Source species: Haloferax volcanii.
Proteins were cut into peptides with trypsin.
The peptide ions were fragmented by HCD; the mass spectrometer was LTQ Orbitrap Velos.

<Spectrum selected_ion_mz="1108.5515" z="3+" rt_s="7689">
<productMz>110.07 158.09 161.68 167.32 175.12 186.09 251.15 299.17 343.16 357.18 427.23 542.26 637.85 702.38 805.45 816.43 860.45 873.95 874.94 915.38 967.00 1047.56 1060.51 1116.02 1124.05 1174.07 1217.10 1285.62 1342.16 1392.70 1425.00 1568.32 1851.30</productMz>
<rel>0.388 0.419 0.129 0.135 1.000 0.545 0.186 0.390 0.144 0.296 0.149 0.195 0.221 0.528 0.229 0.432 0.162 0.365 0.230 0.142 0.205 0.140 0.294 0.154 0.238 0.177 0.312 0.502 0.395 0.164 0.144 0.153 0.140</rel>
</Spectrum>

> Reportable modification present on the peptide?
Modifications to report: none.

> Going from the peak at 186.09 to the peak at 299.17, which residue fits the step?
Observed difference: 113.08. Matching residue: leucine or isoleucine (L/I). Residue mass: 113.08.

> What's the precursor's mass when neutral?
The m/z less the proton mass (1.00728), all multiplied by 3, is 3322.633 Da.

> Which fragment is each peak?
y1 175.12
y7 805.45
y9 1047.56
y11^2 637.85
y12^2 702.38
y14^2 816.43
y15^2 873.95
y20^2 1124.05
y22^2 1217.10
y23^2 1285.62
y24^2 1342.16
b2 186.09
b3 299.17
b4 427.23
b5 542.26
a2 158.09
internal LH 251.15
internal QDV 343.16
internal LQD 357.18
Imm-H 110.07

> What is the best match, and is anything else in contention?
NALQDVLHSVQGEADDLDEARELTLSTIDR
Certainty: firm

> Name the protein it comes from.
Translation initiation factor eIF-2B (FQA18_04565, A0A6C0UW22), residues 65 to 94 (not unique: other genes encoding it, 1).

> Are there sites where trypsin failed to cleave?
1, C-terminal to R21.

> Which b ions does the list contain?
b2, b3, b4 and b5.